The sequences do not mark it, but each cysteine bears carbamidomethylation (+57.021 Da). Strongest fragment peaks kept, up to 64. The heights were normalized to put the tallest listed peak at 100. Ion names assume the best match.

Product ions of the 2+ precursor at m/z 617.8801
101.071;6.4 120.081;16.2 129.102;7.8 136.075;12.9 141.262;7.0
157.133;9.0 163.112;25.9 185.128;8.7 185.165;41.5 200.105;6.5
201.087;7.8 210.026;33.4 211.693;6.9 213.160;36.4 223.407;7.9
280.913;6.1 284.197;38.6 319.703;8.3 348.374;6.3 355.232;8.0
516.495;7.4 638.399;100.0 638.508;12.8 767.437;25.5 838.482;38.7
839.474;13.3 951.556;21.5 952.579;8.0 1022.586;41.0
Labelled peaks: 638.399 = y6, 319.703 = y6++, 767.437 = y7, 838.482 = y8, 951.556 = y9, 1022.586 = y10, 213.160 = b2, 284.197 = b3, 185.165 = a2, 157.133 = internal-AL-CO, 185.128 = internal-AL, 201.087 = internal-AE, 355.232 = internal-VALA
Rank 1: IVALAEPPVLGR
How sure: 65%
Lower-ranked matches: IVALAEPPVIGR, probability 25%
Neutral mass: 1233.746 Da

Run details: Cleaved with trypsin. Setup: Q Exactive, HCD.